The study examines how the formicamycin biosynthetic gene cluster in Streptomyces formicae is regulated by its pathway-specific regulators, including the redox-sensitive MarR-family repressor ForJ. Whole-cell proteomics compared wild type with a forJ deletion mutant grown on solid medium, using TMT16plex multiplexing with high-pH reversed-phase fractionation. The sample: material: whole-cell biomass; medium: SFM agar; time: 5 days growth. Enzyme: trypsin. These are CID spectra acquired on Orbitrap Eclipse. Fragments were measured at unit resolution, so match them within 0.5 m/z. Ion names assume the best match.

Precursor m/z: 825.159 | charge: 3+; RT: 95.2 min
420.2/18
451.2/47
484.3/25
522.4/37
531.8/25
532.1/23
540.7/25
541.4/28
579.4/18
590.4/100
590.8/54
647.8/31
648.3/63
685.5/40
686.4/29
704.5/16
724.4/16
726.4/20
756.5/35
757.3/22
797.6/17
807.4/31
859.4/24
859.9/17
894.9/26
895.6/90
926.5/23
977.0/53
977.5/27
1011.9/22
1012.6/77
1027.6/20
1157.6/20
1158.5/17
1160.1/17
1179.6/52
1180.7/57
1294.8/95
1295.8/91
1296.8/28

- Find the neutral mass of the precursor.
  2472.455 Da = 3 × (m/z − 1.00728).

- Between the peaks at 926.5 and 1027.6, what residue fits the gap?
  Subtraction gives 101.1, which matches the residue mass of threonine (T) (101.0).

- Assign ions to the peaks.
  y1 at 451.2, y2 at 522.4, y3 at 685.5, y4 at 756.5, y6 at 926.5, y7 at 1027.6, y10 at 1294.8, y10²⁺ at 648.3, y13²⁺ at 797.6, b1 at 420.2, b6²⁺ at 484.3, b7²⁺ at 540.7, b8 at 1179.6, b11²⁺ at 724.4, b14²⁺ at 859.4, b15²⁺ at 894.9, b16²⁺ at 977.0, b17²⁺ at 1012.6, y10+i at 1295.8

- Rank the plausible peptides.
  [TMTpro]-DPLLHSLVPGLTGLAYAK[TMTpro]
Est. probability: 99%

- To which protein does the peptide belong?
  Uncharacterized protein (KY5_6372, A0A291QHV7), residues 13 to 30.

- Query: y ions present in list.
  y1, y2, y3, y4, y6, y7, y10 and y13.

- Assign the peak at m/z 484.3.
  The signal at m/z 484.3 corresponds to b6²⁺, namely the first 6 residues (DPLLHS), charge 2+.